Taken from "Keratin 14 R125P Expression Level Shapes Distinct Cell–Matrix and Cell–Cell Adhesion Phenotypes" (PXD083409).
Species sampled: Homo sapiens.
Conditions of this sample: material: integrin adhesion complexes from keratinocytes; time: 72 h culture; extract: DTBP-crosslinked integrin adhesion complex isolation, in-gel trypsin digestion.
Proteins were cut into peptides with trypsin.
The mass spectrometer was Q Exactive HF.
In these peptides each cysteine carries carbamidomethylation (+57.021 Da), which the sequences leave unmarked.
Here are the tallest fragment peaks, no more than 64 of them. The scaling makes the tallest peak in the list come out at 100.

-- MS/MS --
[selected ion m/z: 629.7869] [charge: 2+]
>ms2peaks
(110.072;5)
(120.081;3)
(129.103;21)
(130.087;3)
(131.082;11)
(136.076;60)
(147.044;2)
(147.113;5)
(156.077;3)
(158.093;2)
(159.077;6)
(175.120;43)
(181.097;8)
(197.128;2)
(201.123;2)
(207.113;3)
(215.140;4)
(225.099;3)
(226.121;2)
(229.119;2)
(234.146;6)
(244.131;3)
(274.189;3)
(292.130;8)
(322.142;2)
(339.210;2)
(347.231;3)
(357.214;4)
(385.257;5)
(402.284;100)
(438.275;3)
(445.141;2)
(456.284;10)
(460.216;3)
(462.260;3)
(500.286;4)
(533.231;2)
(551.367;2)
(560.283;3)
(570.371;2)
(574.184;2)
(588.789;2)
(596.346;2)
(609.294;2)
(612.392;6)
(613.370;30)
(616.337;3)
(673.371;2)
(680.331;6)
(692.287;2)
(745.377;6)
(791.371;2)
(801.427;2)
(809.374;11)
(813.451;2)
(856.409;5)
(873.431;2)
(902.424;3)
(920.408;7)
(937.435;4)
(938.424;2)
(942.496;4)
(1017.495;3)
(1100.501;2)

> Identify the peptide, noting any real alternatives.
1) SAYQEAM[Oxidation]DISK (99%)

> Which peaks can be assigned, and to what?
- imm. Y, 136.076
- y1-H2O, 129.103
- a2, 131.082
- y7, 809.374
- y8-NH3, 920.408
- y6, 680.331
- y2, 234.146
- b2, 159.077
- y7-CH4SO, 745.377
- y1, 147.113
- y8, 937.435
- y6-CH4SO, 616.337
- y8-H2O++, 460.216
- y4, 462.260
- y1-NH3, 130.087
- y3, 347.231
- y8-CH4SO, 873.431
- y9, 1100.501
- y5, 609.294
- b3, 322.142
- y7-H2O, 791.371